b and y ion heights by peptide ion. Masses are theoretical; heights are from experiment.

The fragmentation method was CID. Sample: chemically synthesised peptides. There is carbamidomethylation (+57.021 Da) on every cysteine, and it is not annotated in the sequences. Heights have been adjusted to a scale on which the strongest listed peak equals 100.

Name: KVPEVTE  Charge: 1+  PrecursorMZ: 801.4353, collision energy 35
peak_mz:228.171 height:1 label:b2, peak_mz:249.108 height:1 label:y2, peak_mz:325.223 height:1 label:b3, peak_mz:348.177 height:3 label:y3, peak_mz:454.266 height:3 label:b4, peak_mz:477.219 height:1 label:y4, peak_mz:553.334 height:10 label:b5, peak_mz:574.272 height:100 label:y5, peak_mz:654.382 height:16 label:b6, peak_mz:673.340 height:12 label:y6

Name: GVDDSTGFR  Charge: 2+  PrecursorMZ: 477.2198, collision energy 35
peak_mz:157.097 height:15 label:b2, peak_mz:175.119 height:4 label:y1, peak_mz:272.124 height:9 label:b3, peak_mz:284.148 height:1 label:y5 2+, peak_mz:322.187 height:5 label:y2, peak_mz:379.209 height:18 label:y3, peak_mz:387.151 height:11 label:b4, peak_mz:399.175 height:6 label:y7 2+, peak_mz:448.709 height:2 label:y8 2+, peak_mz:480.257 height:1 label:y4
peak_mz:567.289 height:15 label:y5, peak_mz:575.231 height:9 label:b6, peak_mz:632.252 height:2 label:b7, peak_mz:682.315 height:18 label:y6, peak_mz:779.321 height:9 label:b8, peak_mz:797.342 height:100 label:y7

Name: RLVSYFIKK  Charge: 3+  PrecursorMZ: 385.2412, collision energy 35
peak_mz:135.600 height:1 label:b2 2+, peak_mz:138.108 height:1 label:y2 2+, peak_mz:147.113 height:11 label:y1, peak_mz:228.650 height:8 label:b4 2+, peak_mz:268.184 height:55 label:y4 2+, peak_mz:270.192 height:16 label:b2, peak_mz:275.208 height:20 label:y2, peak_mz:310.182 height:1 label:b5 2+, peak_mz:349.715 height:28 label:y5 2+, peak_mz:369.261 height:37 label:b3
peak_mz:388.292 height:41 label:y3, peak_mz:393.231 height:16 label:y6 2+, peak_mz:440.258 height:1 label:b7 2+, peak_mz:442.766 height:1 label:y7 2+, peak_mz:456.293 height:98 label:b4, peak_mz:499.308 height:1 label:y8 2+, peak_mz:504.305 height:1 label:b8 2+, peak_mz:535.360 height:100 label:y4, peak_mz:619.356 height:77 label:b5, peak_mz:698.424 height:12 label:y5
peak_mz:766.425 height:12 label:b6, peak_mz:785.456 height:5 label:y6, peak_mz:879.509 height:9 label:b7, peak_mz:884.524 height:1 label:y7, peak_mz:997.608 height:1 label:y8

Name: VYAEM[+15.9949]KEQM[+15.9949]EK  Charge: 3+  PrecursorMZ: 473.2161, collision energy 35
peak_mz:147.113 height:1 label:y1, peak_mz:212.099 height:1 label:y3 2+, peak_mz:263.139 height:7 label:b2, peak_mz:276.128 height:1 label:y4 2+, peak_mz:276.155 height:1 label:y2, peak_mz:334.176 height:1 label:b3, peak_mz:369.678 height:1 label:b6 2+, peak_mz:423.191 height:1 label:y3, peak_mz:434.199 height:1 label:b7 2+, peak_mz:463.219 height:1 label:b4
peak_mz:498.229 height:1 label:b8 2+, peak_mz:542.736 height:5 label:y8 2+, peak_mz:551.249 height:1 label:y4, peak_mz:578.255 height:100 label:y9 2+, peak_mz:610.254 height:1 label:b5, peak_mz:636.268 height:1 label:b10 2+, peak_mz:659.786 height:15 label:y10 2+, peak_mz:680.292 height:1 label:y5, peak_mz:738.349 height:1 label:b6, peak_mz:808.387 height:1 label:y6
peak_mz:867.392 height:1 label:b7, peak_mz:955.422 height:1 label:y7, peak_mz:995.450 height:1 label:b8

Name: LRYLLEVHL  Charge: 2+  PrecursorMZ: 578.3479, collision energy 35
peak_mz:249.140 height:1 label:y4 2+, peak_mz:269.161 height:18 label:y2, peak_mz:270.192 height:4 label:b2, peak_mz:330.216 height:1 label:b5 2+, peak_mz:362.224 height:1 label:y6 2+, peak_mz:368.229 height:15 label:y3, peak_mz:394.737 height:1 label:b6 2+, peak_mz:433.256 height:1 label:b3, peak_mz:444.271 height:2 label:b7 2+, peak_mz:497.272 height:4 label:y4
peak_mz:512.801 height:100 label:b8 2+, peak_mz:521.806 height:43 label:y8 2+, peak_mz:546.340 height:3 label:b4, peak_mz:610.356 height:3 label:y5, peak_mz:659.424 height:7 label:b5, peak_mz:723.440 height:1 label:y6, peak_mz:788.466 height:50 label:b6, peak_mz:886.503 height:5 label:y7, peak_mz:887.535 height:83 label:b7, peak_mz:1024.594 height:1 label:b8
peak_mz:1042.604 height:1 label:y8

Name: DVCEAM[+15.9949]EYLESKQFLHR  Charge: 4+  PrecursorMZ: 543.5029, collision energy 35
peak_mz:175.119 height:2 label:y1, peak_mz:213.135 height:1 label:y3 2+, peak_mz:215.103 height:6 label:b2, peak_mz:234.134 height:1 label:y5 3+, peak_mz:276.833 height:1 label:y6 3+, peak_mz:312.178 height:2 label:y2, peak_mz:348.858 height:1 label:y8 3+, peak_mz:350.698 height:1 label:y5 2+, peak_mz:375.133 height:2 label:b3, peak_mz:386.552 height:1 label:y9 3+
peak_mz:425.262 height:1 label:y3, peak_mz:440.907 height:1 label:y10 3+, peak_mz:458.262 height:4 label:y7 2+, peak_mz:483.921 height:2 label:y11 3+, peak_mz:504.176 height:6 label:b4, peak_mz:522.783 height:8 label:y8 2+, peak_mz:556.612 height:3 label:y13 3+, peak_mz:572.330 height:3 label:y4, peak_mz:575.213 height:2 label:b5, peak_mz:579.325 height:7 label:y9 2+
peak_mz:599.626 height:12 label:y14 3+, peak_mz:652.970 height:100 label:y15 3+, peak_mz:660.857 height:4 label:y10 2+, peak_mz:700.389 height:8 label:y5, peak_mz:722.248 height:1 label:b6, peak_mz:725.378 height:3 label:y11 2+, peak_mz:736.308 height:1 label:b12 2+, peak_mz:798.896 height:1 label:y12 2+, peak_mz:800.337 height:1 label:b13 2+, peak_mz:828.484 height:1 label:y6
peak_mz:834.414 height:2 label:y13 2+, peak_mz:851.291 height:1 label:b7, peak_mz:873.871 height:1 label:b14 2+, peak_mz:898.935 height:1 label:y14 2+, peak_mz:915.516 height:1 label:y7, peak_mz:930.413 height:1 label:b15 2+, peak_mz:1014.354 height:1 label:b8, peak_mz:1044.558 height:1 label:y8, peak_mz:1127.438 height:1 label:b9, peak_mz:1256.481 height:1 label:b10
peak_mz:1320.706 height:1 label:y10, peak_mz:1343.513 height:1 label:b11